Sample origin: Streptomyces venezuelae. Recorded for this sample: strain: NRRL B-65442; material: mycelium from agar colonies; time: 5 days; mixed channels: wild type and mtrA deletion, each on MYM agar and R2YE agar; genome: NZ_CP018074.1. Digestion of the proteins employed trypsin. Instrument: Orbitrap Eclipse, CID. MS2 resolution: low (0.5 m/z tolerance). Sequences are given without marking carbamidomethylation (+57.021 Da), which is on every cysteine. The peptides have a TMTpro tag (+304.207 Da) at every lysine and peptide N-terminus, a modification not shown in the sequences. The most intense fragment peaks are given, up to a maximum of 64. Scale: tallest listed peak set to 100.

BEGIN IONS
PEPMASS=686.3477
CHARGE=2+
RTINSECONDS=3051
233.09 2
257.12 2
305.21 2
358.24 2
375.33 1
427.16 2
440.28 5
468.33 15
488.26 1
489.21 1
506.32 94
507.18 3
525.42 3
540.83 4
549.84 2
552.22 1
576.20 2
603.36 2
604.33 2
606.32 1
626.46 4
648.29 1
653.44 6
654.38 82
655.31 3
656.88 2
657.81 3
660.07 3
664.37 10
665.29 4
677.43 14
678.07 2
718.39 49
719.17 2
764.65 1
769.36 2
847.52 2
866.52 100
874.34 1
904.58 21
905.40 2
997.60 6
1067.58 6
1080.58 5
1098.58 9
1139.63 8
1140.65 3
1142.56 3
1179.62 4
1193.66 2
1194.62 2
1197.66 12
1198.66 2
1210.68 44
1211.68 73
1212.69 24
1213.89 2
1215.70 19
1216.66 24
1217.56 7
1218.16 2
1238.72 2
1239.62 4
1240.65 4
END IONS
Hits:
* YGEPDMTVR (0.99)
Mods: only the fixed ones | Chemical formula: C53[13C]7H95N13[15N]2O19S | Bond coverage: 7 of 8 | Precursor neutral mass: 1370.681 Da | Residues whose order the peaks leave open: P4-D5
Peak identities: {"257.12": "y2-NH3", "375.33": "y3", "440.28": "a1", "468.33": "b1", "506.32": "y4", "507.18": "y4 isotope", "525.42": "b2", "626.46": "a3", "654.38": "b3", "655.31": "b3 isotope", "677.43": "precursor-H2O²⁺", "718.39": "y6", "866.52": "b5", "904.58": "y8", "905.40": "y8 isotope", "997.60": "b6", "1080.58": "b7-H2O", "1098.58": "b7", "1179.62": "b8-H2O", "1197.66": "b8", "1198.66": "b8 isotope"}